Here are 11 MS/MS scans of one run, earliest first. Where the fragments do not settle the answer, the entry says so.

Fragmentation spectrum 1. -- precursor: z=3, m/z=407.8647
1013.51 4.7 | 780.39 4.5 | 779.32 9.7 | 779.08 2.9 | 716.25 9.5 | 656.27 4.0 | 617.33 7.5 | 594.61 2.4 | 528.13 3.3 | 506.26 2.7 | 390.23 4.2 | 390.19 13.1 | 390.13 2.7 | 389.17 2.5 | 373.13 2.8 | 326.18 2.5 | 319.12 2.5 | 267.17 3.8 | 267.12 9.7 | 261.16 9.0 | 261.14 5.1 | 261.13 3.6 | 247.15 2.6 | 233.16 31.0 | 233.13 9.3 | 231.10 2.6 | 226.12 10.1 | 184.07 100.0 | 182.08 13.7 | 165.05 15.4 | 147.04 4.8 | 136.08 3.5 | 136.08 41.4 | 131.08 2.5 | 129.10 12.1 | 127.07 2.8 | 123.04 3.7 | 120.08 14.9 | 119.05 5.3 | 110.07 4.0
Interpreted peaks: no ion series assigned
Candidate sequences: not identified

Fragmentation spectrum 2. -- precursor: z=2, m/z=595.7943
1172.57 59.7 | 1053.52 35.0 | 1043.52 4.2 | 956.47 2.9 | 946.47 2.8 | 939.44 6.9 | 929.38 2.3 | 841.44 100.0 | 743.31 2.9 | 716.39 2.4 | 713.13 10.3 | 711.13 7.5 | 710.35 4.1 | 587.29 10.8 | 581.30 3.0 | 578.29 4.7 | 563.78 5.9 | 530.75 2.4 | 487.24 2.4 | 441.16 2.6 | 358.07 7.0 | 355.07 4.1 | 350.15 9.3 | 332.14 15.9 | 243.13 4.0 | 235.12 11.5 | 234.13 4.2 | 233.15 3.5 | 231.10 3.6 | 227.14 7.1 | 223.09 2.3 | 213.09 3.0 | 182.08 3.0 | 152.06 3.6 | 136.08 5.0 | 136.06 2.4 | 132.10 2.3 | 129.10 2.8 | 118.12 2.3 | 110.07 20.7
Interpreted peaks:
m/z 110.07: imm(H)
m/z 132.10: y1
m/z 213.09: PD internal
m/z 235.12: b2
m/z 243.13: y2-H2O
m/z 332.14: b3-H2O
m/z 350.15: b3
m/z 487.24: y4
m/z 581.30: PRTPE internal
m/z 710.35: PRTPEE internal
m/z 841.44: y7
m/z 939.44: y8-NH3
m/z 956.47: y8
m/z 1053.52: y9
Candidate sequences: {"HPDPRTPEEL": 0.95}
PTMs: none; Calculated monoisotopic mass: 1189.5728 Da; Backbone bonds with an ion: 5 of 9; Taxon: Homo sapiens; Residues whose order the peaks leave open: P4-T6, P7-E9

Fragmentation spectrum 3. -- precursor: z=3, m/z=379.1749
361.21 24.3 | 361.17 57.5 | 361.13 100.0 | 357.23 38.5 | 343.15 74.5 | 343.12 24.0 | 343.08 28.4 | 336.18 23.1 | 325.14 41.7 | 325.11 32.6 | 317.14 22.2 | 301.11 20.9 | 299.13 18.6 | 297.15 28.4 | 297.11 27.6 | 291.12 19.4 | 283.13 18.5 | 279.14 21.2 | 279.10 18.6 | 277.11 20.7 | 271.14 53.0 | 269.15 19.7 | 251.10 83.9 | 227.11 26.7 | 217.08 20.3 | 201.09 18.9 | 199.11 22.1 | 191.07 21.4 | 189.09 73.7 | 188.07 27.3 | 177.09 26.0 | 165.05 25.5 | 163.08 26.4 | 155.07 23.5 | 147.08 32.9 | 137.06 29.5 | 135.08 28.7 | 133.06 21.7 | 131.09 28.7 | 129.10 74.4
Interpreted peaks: no ion series assigned
Candidate sequences: not identified

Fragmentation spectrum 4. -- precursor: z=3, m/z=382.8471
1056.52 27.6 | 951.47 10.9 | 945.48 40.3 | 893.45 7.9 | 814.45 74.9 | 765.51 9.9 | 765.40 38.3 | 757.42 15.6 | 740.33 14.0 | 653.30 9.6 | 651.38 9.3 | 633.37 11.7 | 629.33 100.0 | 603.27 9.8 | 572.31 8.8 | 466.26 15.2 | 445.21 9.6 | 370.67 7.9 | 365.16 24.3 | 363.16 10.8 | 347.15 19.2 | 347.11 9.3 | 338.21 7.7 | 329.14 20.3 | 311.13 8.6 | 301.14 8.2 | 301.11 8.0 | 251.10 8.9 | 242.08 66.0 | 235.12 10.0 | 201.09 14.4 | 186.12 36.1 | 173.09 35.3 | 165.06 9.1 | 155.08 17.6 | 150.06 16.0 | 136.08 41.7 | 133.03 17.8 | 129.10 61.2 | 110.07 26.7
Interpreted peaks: no ion series assigned
Candidate sequences: unknown

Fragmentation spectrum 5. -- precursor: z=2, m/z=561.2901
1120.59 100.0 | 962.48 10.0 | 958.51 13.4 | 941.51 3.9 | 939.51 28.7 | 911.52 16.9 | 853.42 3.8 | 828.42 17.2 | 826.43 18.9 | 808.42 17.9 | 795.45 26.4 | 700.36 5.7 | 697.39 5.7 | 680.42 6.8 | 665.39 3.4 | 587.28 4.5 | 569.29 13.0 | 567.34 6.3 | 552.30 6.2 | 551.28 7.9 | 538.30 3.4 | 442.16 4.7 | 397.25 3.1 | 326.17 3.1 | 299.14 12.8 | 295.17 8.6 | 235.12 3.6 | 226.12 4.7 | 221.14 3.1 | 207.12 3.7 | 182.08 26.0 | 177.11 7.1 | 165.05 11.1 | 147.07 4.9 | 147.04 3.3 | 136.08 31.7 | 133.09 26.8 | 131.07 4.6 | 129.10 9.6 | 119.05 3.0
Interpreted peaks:
m/z 136.08: imm(Y)
m/z 299.14: a2
m/z 442.16: b3
m/z 567.34: y5
m/z 680.42: y6
m/z 795.45: y7
m/z 853.42: b7
m/z 958.51: y8
Candidate sequences: {"YYDLARAHL": 0.99}
PTMs: none; Calculated monoisotopic mass: 1120.5665 Da; Backbone bonds with an ion: 5 of 8; Taxon: Homo sapiens; Residues whose order the peaks leave open: A5-A7, H8-L9

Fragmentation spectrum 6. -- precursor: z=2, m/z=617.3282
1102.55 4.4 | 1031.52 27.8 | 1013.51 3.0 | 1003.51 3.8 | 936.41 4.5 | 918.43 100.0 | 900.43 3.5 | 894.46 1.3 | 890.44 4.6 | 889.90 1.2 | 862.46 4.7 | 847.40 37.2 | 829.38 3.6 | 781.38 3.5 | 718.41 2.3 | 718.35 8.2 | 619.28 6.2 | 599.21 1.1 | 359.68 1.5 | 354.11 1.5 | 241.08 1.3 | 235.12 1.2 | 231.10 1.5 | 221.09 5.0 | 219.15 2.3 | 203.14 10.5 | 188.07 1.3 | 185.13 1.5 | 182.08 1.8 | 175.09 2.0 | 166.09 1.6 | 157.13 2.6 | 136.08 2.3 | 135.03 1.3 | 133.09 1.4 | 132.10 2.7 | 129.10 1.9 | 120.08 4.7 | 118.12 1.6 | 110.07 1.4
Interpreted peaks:
m/z 110.07: imm(H)
m/z 132.10: y1
m/z 185.13: y2-H2O
m/z 203.14: y2
m/z 235.12: b2
m/z 359.68: b7++
m/z 619.28: b6
m/z 718.35: b7
m/z 829.38: b8-H2O
m/z 847.40: b8
m/z 890.44: a9
m/z 900.43: b9-H2O
m/z 918.43: b9
m/z 1013.51: b10-H2O
m/z 1031.52: b10
m/z 1102.55: b11
Candidate sequences: {"HPPSAEVEAIAL": 0.98}
PTMs: none; Calculated monoisotopic mass: 1232.6401 Da; Backbone bonds with an ion: 7 of 11; Taxon: Homo sapiens; Residues whose order the peaks leave open: H1-P2, P3-E6

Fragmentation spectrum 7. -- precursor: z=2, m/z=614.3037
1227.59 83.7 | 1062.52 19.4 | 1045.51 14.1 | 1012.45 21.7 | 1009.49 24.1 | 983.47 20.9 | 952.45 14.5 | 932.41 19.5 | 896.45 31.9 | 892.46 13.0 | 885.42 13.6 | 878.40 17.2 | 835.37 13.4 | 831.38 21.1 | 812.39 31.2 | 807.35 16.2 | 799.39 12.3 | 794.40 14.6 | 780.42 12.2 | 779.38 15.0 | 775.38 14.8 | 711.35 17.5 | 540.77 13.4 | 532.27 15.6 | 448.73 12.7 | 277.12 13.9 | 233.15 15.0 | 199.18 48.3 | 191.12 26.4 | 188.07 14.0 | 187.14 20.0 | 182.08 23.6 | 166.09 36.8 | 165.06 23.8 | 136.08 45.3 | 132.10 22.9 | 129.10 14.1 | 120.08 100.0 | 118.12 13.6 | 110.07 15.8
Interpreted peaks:
m/z 110.07: imm(H)
m/z 120.08: imm(F)
m/z 132.10: y1
m/z 448.73: y8++
m/z 540.77: y10++
m/z 799.39: y7
m/z 896.45: y8
m/z 983.47: y9
m/z 1062.52: y10-H2O
Candidate sequences: {"FPSPSSLDQHL": 0.95}
PTMs: none; Calculated monoisotopic mass: 1226.5932 Da; Backbone bonds with an ion: 5 of 10; Taxon: Homo sapiens; Residues whose order the peaks leave open: S5-H10

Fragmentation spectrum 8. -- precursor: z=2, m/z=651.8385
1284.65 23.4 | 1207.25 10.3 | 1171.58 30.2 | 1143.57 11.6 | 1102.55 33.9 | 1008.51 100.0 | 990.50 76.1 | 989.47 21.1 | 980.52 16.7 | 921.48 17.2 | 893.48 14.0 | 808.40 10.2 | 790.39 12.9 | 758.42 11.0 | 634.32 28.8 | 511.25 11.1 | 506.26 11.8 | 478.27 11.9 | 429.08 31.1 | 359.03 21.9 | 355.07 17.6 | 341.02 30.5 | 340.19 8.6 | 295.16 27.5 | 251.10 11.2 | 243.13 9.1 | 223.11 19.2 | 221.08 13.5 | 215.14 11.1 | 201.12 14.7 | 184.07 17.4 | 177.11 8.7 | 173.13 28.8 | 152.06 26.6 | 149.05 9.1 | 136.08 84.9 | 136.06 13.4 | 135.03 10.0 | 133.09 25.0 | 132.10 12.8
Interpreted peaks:
m/z 132.10: y1
m/z 136.08: imm(Y)
m/z 173.13: a2
m/z 201.12: b2
m/z 223.11: SY-CO internal
m/z 251.10: SY internal
m/z 295.16: y2
m/z 758.42: b8
m/z 893.48: a9
m/z 921.48: b9
m/z 980.52: a10
m/z 989.47: y9
m/z 990.50: b10-H2O
m/z 1008.51: b10
m/z 1102.55: y10
m/z 1171.58: b11
Candidate sequences: {"SLLGRSGSYSYL": 0.98}
PTMs: none; Calculated monoisotopic mass: 1301.6616 Da; Backbone bonds with an ion: 6 of 11; Taxon: Homo sapiens; Residues whose order the peaks leave open: S1-L2, G4-S8

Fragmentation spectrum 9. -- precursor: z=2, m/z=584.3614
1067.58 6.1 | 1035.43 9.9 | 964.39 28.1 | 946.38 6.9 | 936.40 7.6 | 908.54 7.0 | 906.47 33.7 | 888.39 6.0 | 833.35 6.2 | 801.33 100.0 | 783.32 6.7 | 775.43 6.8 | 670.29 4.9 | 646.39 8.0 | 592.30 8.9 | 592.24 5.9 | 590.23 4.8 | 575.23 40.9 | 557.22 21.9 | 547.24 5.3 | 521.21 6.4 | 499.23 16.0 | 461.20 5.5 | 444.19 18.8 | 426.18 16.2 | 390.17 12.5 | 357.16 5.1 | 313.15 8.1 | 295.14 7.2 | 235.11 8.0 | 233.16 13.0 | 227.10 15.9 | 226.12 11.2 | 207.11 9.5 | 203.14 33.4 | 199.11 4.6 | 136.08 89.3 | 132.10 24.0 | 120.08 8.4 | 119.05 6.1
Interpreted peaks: no ion series assigned
Candidate sequences: no confident match
A peptide near this m/z would explain some peaks: MPQSMPEYAL, charge 2, m/z 583.77; its peaks: y1 132.10, y2 203.14, b3 357.16, b4 444.19, b5 575.23, y5 592.30, b7 801.33, b8 964.39, b9 1035.43

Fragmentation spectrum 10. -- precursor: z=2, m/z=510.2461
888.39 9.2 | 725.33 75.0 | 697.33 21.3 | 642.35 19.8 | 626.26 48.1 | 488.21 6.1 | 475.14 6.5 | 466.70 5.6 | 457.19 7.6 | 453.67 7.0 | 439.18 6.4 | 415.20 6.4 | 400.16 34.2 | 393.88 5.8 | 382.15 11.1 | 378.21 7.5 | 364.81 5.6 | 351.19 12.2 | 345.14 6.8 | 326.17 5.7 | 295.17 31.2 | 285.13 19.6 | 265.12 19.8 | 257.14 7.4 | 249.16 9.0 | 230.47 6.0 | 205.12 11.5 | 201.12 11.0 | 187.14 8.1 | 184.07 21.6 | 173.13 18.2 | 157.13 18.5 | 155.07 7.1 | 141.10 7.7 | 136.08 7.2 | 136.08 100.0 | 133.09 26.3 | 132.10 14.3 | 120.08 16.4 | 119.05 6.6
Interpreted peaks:
m/z 120.08: imm(F)
m/z 132.10: y1
m/z 136.08: imm(Y)
m/z 257.14: a2
m/z 285.13: b2
m/z 295.17: y2
m/z 326.17: PEV internal
m/z 382.15: b3-H2O
m/z 400.16: b3
m/z 626.26: b5
m/z 697.33: a6
m/z 725.33: b6
m/z 888.39: b7
Candidate sequences: {"HFDPEVYL": 0.90}
PTMs: none; Calculated monoisotopic mass: 1018.4760 Da; Backbone bonds with an ion: 5 of 7; Taxon: Homo sapiens; Residues whose order the peaks leave open: H1-F2, P4-E5

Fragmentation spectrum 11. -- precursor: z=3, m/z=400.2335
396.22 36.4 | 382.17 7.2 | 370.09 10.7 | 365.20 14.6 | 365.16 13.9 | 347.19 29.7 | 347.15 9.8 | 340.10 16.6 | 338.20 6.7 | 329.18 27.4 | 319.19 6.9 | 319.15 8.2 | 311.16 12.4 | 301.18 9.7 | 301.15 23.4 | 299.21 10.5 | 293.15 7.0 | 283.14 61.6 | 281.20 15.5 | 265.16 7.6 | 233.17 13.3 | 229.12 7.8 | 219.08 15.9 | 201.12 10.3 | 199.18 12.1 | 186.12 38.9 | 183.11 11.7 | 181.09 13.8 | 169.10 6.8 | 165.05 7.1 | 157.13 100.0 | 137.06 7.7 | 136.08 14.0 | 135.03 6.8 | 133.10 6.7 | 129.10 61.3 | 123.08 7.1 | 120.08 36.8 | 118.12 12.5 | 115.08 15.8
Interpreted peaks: no ion series assigned
Candidate sequences: unassigned

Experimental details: Species of origin: Homo sapiens. Sample conditions: material: primary tumor tissue (rectum); clinical group: rectum adenocarcinoma; extract: HLA class I peptides (W6/32 immunoprecipitation). Keep in mind that nobody digested this sample with a protease before measuring it. Instrument for these spectra: Orbitrap Ascend.